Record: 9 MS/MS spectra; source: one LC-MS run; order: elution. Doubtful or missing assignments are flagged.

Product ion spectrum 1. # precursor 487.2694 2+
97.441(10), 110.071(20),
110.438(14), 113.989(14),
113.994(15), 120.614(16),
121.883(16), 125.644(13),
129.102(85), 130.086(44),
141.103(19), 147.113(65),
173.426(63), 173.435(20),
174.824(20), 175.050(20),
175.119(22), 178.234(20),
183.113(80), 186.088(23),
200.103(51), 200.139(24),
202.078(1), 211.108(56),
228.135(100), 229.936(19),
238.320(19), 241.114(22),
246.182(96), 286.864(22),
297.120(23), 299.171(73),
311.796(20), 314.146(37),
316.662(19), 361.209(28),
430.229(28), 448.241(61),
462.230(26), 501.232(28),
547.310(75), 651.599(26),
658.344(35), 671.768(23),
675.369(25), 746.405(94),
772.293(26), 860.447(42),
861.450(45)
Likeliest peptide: LNAQVSDVK, confident, 99%
Mass error: +0.2 ppm
Share of listed intensity explained: 62%
Protein's organism: Beta vulgaris
Assignments:
129.102 → y1-H2O
130.086 → y1-NH3
147.113 → y1
186.088 → internal NA
200.103 → internal AQ
200.139 → a2
211.108 → b2-NH3
228.135 → b2
246.182 → y2
299.171 → b3
314.146 → internal NAQ
361.209 → y3
430.229 → y4-H2O
448.241 → y4
547.310 → y5
658.344 → y6-NH3
675.369 → y6
746.405 → y7
860.447 → y8
861.450 → y8 isotope

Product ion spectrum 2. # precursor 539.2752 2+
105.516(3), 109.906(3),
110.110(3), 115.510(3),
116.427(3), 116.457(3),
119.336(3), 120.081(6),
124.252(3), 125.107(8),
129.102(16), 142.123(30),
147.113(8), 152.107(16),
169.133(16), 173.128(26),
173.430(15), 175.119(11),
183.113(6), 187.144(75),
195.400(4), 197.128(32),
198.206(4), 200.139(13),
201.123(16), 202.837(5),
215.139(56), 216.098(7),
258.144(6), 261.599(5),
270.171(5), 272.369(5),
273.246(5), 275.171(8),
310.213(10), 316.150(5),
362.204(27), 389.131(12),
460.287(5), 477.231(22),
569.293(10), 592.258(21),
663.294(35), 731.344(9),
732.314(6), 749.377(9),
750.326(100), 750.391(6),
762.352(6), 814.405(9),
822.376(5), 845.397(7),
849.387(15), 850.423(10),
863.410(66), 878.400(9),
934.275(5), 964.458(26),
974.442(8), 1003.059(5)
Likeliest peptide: LTLSADDSQK, confident, 99%
Mass error: +0.8 ppm
Share of listed intensity explained: 67%
Protein's organism: Beta vulgaris
Assignments:
129.102 → y1-H2O
147.113 → y1
173.128 → internal LS-CO
183.113 → internal LS-H2O
187.144 → a2
197.128 → b2-H2O
201.123 → internal LS
215.139 → b2
216.098 → internal SQ
258.144 → y2-NH3
275.171 → y2
310.213 → b3-H2O
362.204 → y3
389.131 → internal SADD
477.231 → y4
592.258 → y5
663.294 → y6
732.314 → y7-H2O
750.326 → y7
845.397 → y8-H2O
863.410 → y8
964.458 → y9

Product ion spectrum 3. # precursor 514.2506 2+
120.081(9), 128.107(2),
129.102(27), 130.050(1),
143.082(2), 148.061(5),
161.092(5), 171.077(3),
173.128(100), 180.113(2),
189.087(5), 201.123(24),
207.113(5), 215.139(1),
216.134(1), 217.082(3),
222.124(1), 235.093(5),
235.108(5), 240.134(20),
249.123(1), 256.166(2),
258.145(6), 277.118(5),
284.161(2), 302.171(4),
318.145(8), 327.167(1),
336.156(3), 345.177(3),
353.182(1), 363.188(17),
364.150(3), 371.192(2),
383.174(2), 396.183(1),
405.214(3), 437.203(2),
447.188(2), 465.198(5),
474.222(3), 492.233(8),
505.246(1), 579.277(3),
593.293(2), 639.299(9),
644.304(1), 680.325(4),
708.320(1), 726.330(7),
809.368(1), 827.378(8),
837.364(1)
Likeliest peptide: SLTSFEKSE, confident, 99%
Mass error: -0.3 ppm
Share of listed intensity explained: 84%
Protein's organism: Beta vulgaris
Assignments:
120.081 → Imm-F
130.050 → y1-H2O
148.061 → y1
161.092 → internal TS-CO
171.077 → internal TS-H2O
173.128 → a2
189.087 → internal TS
201.123 → b2
207.113 → internal SF-CO
215.139 → internal LT
216.134 → internal KS
217.082 → y2-H2O
235.093 → y2
235.108 → internal SF
240.134 → internal EK-H2O
249.123 → internal FE-CO
258.145 → internal EK
277.118 → internal FE
284.161 → b3-H2O
302.171 → b3
318.145 → internal TSF-H2O
336.156 → internal TSF
345.177 → y3-H2O
363.188 → y3
364.150 → internal SFE
371.192 → b4-H2O
405.214 → internal FEK
465.198 → internal TSFE
474.222 → y4-H2O
492.233 → y4
505.246 → prec-H2O^2+
639.299 → y5
708.320 → y6-H2O
726.330 → y6
809.368 → y7-H2O
827.378 → y7

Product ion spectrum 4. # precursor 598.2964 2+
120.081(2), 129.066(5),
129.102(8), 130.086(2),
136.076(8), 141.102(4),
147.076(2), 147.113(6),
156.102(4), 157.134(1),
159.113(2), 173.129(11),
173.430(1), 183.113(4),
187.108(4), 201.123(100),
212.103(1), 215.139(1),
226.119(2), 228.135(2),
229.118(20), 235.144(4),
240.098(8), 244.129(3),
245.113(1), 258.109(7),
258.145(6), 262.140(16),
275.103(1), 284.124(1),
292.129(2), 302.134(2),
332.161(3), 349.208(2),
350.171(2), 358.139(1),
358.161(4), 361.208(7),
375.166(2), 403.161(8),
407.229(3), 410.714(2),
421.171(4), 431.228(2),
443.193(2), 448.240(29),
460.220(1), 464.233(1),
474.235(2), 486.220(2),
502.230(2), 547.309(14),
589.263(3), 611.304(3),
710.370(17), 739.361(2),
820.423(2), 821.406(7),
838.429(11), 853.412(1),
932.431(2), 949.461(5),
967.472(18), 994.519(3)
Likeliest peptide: DIEQYVSVDK, confident, 99%
Mass error: +1.2 ppm
Share of listed intensity explained: 79%
Protein's organism: Beta vulgaris
Assignments:
129.102 → y1-H2O
130.086 → y1-NH3
136.076 → Imm-Y
147.113 → y1
159.113 → internal VS-CO
187.108 → internal VS
201.123 → a2
229.118 → b2
240.098 → internal EQ-H2O
244.129 → y2-H2O
245.113 → y2-NH3
258.109 → internal EQ
262.140 → y2
284.124 → internal SVD-H2O
292.129 → internal QY
302.134 → internal SVD
332.161 → internal YVS-H2O
350.171 → internal YVS
358.161 → b3
361.208 → y3
403.161 → internal EQY-H2O
410.714 → y7-H2O^2+
421.171 → internal EQY
448.240 → y4
486.220 → b4
547.309 → y5
710.370 → y6
820.423 → y7-H2O
821.406 → y7-NH3
838.429 → y7
949.461 → y8-H2O
967.472 → y8

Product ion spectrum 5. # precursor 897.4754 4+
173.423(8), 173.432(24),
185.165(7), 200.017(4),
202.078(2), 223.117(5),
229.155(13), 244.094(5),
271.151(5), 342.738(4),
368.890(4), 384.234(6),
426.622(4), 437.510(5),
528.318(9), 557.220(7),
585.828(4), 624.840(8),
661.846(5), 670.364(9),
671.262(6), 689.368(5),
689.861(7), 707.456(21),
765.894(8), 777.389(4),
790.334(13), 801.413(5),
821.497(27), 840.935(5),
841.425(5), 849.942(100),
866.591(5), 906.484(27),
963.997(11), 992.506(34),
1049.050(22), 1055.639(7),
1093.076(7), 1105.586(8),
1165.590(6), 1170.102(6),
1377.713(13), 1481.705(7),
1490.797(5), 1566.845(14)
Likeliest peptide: NRIPIINPSNEEIIGDIPAGSSEDIEVAVAAARR, probable, 90%
Mass error: -0.7 ppm
Share of listed intensity explained: 68%
Assignments:
244.094 → internal NE
271.151 → b2
384.234 → b3
528.318 → y10^2+
557.220 → internal PSNEE
585.828 → y11^2+
624.840 → b11^2+
707.456 → b6
765.894 → y15^2+
801.413 → y16^2+
821.497 → b7
840.935 → y17-H2O^2+
841.425 → y17-NH3^2+
849.942 → y17^2+
906.484 → y18^2+
963.997 → y19^2+
992.506 → y20^2+
1049.050 → y21^2+
1055.639 → y10
1105.586 → y22^2+
1170.102 → y23^2+
1377.713 → b12
1490.797 → b13

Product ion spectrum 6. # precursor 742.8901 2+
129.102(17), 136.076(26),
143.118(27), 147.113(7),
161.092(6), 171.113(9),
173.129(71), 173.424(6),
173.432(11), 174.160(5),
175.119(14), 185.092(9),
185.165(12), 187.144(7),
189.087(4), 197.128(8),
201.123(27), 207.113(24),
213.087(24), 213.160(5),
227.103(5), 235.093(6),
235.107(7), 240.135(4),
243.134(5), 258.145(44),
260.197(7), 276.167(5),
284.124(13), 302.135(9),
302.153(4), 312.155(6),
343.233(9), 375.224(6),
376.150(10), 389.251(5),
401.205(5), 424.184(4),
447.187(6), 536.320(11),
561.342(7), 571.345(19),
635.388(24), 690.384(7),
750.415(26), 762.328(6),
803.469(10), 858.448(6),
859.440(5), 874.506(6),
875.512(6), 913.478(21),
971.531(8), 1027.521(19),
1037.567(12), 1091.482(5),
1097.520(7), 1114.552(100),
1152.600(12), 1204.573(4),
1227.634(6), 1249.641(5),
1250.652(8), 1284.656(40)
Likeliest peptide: SIGISNYDVFLTR, likely, 65%; alternatively SIGLSNYDVFLTR, unlikely, 30%
Assignments (best match):
136.076 → Imm-Y
143.118 → internal IG-CO
171.113 → internal IG
173.129 → a2
175.119 → y1
201.123 → b2
240.135 → b3-H2O
258.145 → b3
276.167 → y2
389.251 → y3
536.320 → y4
635.388 → y5
750.415 → y6
913.478 → y7
1027.521 → y8
1097.520 → y9-NH3
1114.552 → y9
1227.634 → y10
1284.656 → y11

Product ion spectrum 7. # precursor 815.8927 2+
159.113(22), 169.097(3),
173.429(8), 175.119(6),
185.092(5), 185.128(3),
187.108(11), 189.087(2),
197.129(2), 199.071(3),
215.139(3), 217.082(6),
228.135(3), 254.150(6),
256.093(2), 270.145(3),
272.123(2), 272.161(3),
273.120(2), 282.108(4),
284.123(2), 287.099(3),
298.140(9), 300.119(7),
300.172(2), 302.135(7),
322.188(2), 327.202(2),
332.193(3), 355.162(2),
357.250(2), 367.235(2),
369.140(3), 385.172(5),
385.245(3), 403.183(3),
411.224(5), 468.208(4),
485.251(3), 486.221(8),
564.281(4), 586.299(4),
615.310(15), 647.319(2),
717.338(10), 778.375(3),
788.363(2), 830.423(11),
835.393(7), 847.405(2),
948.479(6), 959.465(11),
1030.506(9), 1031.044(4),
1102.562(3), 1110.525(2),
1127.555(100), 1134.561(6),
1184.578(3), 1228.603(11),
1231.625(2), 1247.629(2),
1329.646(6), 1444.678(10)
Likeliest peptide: SVDTTPAELMTYFR, confident, 99%
Mass error: -0.0 ppm
Share of listed intensity explained: 68%
Assignments:
159.113 → a2
169.097 → b2-H2O
175.119 → y1
187.108 → b2
189.087 → internal DT-CO
199.071 → internal DT-H2O
217.082 → internal DT
270.145 → internal TPA
284.123 → b3-H2O
298.140 → internal PAE
302.135 → b3
322.188 → y2
385.172 → b4-H2O
403.183 → b4
411.224 → internal PAEL
485.251 → y3
486.221 → b5-H2O
564.281 → y9^2+
586.299 → y4
717.338 → y5
830.423 → y6
959.465 → y7
1030.506 → y8
1110.525 → y9-NH3
1127.555 → y9
1228.603 → y10
1329.646 → y11
1444.678 → y12

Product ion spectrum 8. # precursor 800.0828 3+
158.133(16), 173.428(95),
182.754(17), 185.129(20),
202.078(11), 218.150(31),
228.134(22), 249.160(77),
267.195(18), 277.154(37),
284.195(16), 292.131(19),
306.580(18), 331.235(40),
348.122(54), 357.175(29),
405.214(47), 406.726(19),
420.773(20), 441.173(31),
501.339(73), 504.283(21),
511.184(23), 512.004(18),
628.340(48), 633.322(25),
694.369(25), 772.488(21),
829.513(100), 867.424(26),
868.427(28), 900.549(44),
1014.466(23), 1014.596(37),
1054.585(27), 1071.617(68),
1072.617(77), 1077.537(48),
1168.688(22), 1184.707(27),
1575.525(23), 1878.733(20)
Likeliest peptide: LYQVEYAM(+15.99)EAIGNAGSAIGILAK, confident, 99%
Mass error: +0.7 ppm
Share of listed intensity explained: 69%
Protein's organism: Beta vulgaris
Assignments:
185.129 → internal AI
218.150 → y2
228.134 → internal QV
249.160 → a2
277.154 → b2
284.195 → internal IGI
292.131 → internal YQ
331.235 → y3
348.122 → internal AM(+15.99)E
357.175 → internal QVE
405.214 → b3
501.339 → y5
504.283 → b4
511.184 → internal EYAM(+15.99)
633.322 → b5
772.488 → y8
829.513 → y9
867.424 → b7
868.427 → b7 isotope
900.549 → y10
1014.466 → b8
1014.596 → y11
1054.585 → y12-NH3
1071.617 → y12
1072.617 → y12 isotope
1184.707 → y13

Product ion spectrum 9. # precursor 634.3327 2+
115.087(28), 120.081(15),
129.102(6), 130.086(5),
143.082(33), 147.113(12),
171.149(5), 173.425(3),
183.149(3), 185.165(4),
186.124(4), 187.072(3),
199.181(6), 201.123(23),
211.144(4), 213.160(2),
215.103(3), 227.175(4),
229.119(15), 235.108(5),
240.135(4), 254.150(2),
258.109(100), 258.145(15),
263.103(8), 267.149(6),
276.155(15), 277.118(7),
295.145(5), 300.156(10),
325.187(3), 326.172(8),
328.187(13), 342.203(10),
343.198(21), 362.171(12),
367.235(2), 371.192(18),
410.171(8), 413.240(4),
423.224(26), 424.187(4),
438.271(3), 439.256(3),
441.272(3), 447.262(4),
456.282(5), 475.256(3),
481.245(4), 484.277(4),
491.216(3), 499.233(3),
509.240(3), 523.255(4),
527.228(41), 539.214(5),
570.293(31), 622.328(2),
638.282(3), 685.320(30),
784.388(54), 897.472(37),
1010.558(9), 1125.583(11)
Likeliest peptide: AADLLVDFFEK, confident, 99%
Mass error: +1.0 ppm
Share of listed intensity explained: 86%
Protein's organism: Beta vulgaris
Assignments:
115.087 → a2
120.081 → Imm-F
129.102 → y1-H2O
130.086 → y1-NH3
143.082 → b2
147.113 → y1
185.165 → internal LV-CO
187.072 → internal AD
199.181 → internal LL-CO
201.123 → internal DL-CO
213.160 → internal LV
215.103 → internal VD
227.175 → internal LL
229.119 → internal DL
235.108 → internal DF-CO
258.109 → b3
258.145 → y2-H2O
263.103 → internal DF
267.149 → internal FF-CO
276.155 → y2
277.118 → internal FE
295.145 → internal FF
300.156 → internal ADL
328.187 → internal LVD
342.203 → internal DLL
343.198 → a4
362.171 → internal VDF
371.192 → b4
410.171 → internal DFF
413.240 → internal ADLL
423.224 → y3
424.187 → internal FFE
441.272 → internal DLLV
456.282 → a5
475.256 → internal LVDF
484.277 → b5
509.240 → internal VDFF
539.214 → internal DFFE
570.293 → y4
685.320 → y5
784.388 → y6
897.472 → y7
1010.558 → y8
1125.583 → y9

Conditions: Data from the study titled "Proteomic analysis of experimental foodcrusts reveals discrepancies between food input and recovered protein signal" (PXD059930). Proteins were proteolysed with trypsin. The measurements used Orbitrap Fusion as the mass spectrometer and HCD for fragmentation.